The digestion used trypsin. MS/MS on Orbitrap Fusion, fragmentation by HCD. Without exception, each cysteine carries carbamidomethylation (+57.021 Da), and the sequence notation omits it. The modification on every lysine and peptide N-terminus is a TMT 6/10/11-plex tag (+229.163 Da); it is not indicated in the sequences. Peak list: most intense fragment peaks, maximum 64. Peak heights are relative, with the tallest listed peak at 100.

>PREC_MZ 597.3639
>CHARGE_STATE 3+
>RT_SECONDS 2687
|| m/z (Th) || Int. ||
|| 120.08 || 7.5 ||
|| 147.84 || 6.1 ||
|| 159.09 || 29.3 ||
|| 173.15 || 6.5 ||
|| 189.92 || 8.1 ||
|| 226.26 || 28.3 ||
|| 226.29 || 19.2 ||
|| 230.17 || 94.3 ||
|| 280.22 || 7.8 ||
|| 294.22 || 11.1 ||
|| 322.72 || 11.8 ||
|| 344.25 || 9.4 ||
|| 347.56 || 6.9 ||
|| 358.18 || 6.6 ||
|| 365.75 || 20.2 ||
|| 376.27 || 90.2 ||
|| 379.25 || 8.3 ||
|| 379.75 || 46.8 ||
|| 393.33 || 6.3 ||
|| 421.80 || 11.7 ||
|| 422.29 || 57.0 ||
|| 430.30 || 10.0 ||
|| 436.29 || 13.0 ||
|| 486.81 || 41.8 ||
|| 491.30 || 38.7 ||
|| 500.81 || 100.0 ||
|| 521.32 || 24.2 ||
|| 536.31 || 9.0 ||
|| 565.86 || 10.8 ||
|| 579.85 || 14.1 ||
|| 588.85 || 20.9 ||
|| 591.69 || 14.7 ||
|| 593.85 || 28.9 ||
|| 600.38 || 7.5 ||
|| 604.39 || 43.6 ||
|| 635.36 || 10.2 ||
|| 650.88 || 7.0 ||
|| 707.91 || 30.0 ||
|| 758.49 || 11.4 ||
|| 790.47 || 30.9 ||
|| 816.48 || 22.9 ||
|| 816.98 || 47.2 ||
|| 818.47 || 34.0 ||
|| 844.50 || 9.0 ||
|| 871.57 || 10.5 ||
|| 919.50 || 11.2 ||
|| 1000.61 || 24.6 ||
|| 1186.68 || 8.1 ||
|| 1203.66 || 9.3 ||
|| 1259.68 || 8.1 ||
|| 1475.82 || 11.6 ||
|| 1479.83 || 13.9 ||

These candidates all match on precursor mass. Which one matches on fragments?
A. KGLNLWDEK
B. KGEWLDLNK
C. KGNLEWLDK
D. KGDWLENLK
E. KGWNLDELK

C, peptide KGNLEWLDK. In terms of matched b and y ions, the counts are 8 for A, 6 for B, 17 for C, 5 for D and 5 for E.

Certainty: very high, 99%
Annotation:
159.09 → Imm-W
230.17 → whole tag
294.22 → b1++
322.72 → b2++
376.27 → y1
379.75 → b3++
436.29 → b4++
491.30 → y2
500.81 → b5++
591.69 → precursor-NH3+++
593.85 → b6++
604.39 → y3
707.91 → b8++
758.49 → b3
790.47 → y4
871.57 → b4
919.50 → y5
1000.61 → b5
1186.68 → b6
1203.66 → y8